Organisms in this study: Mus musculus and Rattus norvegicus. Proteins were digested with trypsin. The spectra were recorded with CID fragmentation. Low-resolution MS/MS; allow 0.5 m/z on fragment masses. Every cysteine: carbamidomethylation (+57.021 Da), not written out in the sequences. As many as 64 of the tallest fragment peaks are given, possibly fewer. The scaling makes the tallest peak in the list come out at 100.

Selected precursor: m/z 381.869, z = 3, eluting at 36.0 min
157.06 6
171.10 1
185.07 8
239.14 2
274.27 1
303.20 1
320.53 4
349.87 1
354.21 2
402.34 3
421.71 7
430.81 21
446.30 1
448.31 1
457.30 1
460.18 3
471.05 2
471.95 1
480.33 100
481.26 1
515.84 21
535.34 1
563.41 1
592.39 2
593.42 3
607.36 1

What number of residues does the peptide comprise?
The peptide is 10 residues long.

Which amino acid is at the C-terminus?
Arginine, written R.

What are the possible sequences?
LARGEEGQQR [high, 98%]

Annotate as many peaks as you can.
  430.81 y3
  402.34 y7^2
  480.33 y8^2
  515.84 y9^2
  185.07 b2
  421.71 b8^2

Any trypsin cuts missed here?
1, C-terminal to R3.

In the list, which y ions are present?
y3, y7, y8 and y9.

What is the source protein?
Activated CDC42 kinase 1 (Tnk2, A0A5F8MQ87, Mus musculus), residues 10 to 19; the same sequence is also encoded elsewhere (other genes: 1).

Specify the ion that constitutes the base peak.
m/z 480.33 is identified as y8^2, representing the last 8 residues (RGEEGQQR), charge 2+.